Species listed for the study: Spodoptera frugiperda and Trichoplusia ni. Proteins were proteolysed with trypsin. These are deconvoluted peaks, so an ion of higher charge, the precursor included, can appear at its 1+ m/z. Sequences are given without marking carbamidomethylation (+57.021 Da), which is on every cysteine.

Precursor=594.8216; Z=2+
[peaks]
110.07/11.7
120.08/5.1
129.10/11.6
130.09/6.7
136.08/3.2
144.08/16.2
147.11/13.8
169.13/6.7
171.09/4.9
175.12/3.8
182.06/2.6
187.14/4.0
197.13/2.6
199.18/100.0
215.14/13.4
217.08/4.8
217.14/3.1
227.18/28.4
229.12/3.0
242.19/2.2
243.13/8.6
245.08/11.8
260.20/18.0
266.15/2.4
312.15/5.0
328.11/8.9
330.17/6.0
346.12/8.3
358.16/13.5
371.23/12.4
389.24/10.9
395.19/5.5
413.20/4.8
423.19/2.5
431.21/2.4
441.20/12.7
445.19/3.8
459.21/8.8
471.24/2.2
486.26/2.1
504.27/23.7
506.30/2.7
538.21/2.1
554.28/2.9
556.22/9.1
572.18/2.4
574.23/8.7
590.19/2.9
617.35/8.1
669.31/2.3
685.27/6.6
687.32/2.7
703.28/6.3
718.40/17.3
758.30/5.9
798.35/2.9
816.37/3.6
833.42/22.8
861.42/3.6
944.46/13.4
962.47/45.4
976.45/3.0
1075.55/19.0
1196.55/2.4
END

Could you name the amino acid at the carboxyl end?
K (lysine).

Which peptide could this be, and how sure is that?
ILEDTIDELK [near certain]

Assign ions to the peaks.
| m/z | ion |
|---|---|
| 129.10 | y(1)-H2O |
| 130.09 | y(1)-NH3 |
| 147.11 | y(1) |
| 187.14 | int(TI-CO) |
| 197.13 | int(TI-H2O) |
| 199.18 | a(2) |
| 215.14 | int(TI) |
| 217.08 | int(DT) |
| 227.18 | b(2) |
| 229.12 | int(ID) |
| 242.19 | y(2)-H2O |
| 243.13 | int(LE) |
| 245.08 | int(ED) |
| 260.20 | y(2) |
| 312.15 | int(DTI-H2O) |
| 328.11 | int(EDT-H2O) |
| 330.17 | int(DTI) |
| 346.12 | int(EDT) |
| 358.16 | int(LED) |
| 371.23 | y(3)-H2O |
| 389.24 | y(3) |
| 445.19 | int(DTID) |
| 459.21 | int(LEDT) |
| 471.24 | b(4) |
| 486.26 | y(4)-H2O |
| 504.27 | y(4) |
| 554.28 | b(5)-H2O |
| 617.35 | y(5) |
| 718.40 | y(6) |
| 833.42 | y(7) |
| 944.46 | y(8)-H2O |
| 962.47 | y(8) |
| 1075.55 | y(9) |

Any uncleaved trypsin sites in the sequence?
Zero missed sites.